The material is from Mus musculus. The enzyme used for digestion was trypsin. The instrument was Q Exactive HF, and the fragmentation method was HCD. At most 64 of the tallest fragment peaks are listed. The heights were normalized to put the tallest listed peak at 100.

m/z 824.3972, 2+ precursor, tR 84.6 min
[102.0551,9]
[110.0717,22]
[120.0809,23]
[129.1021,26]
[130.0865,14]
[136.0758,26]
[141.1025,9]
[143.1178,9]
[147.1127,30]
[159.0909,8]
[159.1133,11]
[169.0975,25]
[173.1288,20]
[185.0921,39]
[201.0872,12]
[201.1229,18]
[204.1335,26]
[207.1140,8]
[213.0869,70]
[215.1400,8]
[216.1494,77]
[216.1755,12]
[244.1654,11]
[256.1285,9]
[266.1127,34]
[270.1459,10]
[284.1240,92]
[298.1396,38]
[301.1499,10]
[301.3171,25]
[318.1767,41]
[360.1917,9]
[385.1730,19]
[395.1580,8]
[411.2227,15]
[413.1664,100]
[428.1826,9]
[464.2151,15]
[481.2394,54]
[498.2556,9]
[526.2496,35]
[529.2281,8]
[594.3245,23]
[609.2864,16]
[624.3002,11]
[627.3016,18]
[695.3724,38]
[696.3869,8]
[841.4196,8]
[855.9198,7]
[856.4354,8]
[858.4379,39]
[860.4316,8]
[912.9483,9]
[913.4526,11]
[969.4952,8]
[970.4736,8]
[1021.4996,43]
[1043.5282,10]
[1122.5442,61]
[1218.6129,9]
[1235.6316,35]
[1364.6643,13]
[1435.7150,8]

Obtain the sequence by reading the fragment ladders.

The 2+ precursor at m/z 824.3972 corresponds to a neutral mass of 1646.780 Da.

The y ions, taken from the C-terminus, build up from water plus a proton (19.018):
y1 147.1127: +128.0949 = K
y2 204.1335: +57.0208 = G
y3 318.1767: +114.0432 = N
y4 481.2394: +163.0627 = Y
y5 594.3245: +113.0851 = L/I
y6 695.3724: +101.0479 = T
y7 858.4379: +163.0655 = Y
y8 1021.4996: +163.0617 = Y
y9 1122.5442: +101.0446 = T
y10 1235.6316: +113.0874 = L/I
y11 1364.6643: +129.0327 = E
y12 1435.7150: +71.0507 = A
Gap between the last y ion and the whole peptide (MH+): 212.07 = possibly D + P

The b ions, taken from the N-terminus, build up from a proton (1.007):
b2 213.0869: +212.0796 = possibly D + P
b3 284.1240: +71.0371 = A
b4 413.1664: +129.0424 = E
b5 526.2496: +113.0832 = L/I
b6 627.3016: +101.0520 = T

Sequence with mass gaps: {212.0796}AELTYYTLYNGK. Mass does not tell L from I, so L stands for either.

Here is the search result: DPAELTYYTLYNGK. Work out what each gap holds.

212.0796 Da is DP, whose residues add up to 212.080.
Calculated mass 1646.783 Da; observed 1646.780 Da.

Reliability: 0.99
Identified fragments: 413.1664 [b(4)] | 284.1240 [b(3)] | 213.0869 [b(2)] | 1122.5442 [y(9)] | 481.2394 [y(4)] | 1021.4996 [y(8)] | 318.1767 [y(3)] | 858.4379 [y(7)] | 185.0921 [a(2)] | 298.1396 [internal PAE] | 695.3724 [y(6)] | 1235.6316 [y(10)] | 526.2496 [b(5)] | 266.1127 [b(3)-18] | 147.1127 [y(1)] | 204.1335 [y(2)] | 136.0758 [immonium Y] | 129.1021 [y(1)-18] | 169.0975 [internal PA] | 594.3245 [y(5)] | 385.1730 [a(4)] | 627.3016 [b(6)] | 609.2864 [b(6)-18] | 411.2227 [internal PAEL] | 464.2151 [y(4)-17] | 130.0865 [y(1)-17] | 1364.6643 [y(11)] | 201.0872 [internal AE] | 301.1499 [y(3)-17] | 141.1025 [internal PA-28] | 498.2556 [a(5)] | 1218.6129 [y(10)-17] | 256.1285 [a(3)] | 102.0551 [immonium E] | 428.1826 [internal TYY] | 395.1580 [b(4)-18] | 215.1400 [internal LT] | 529.2281 [internal TYYT] | 1435.7150 [y(12)]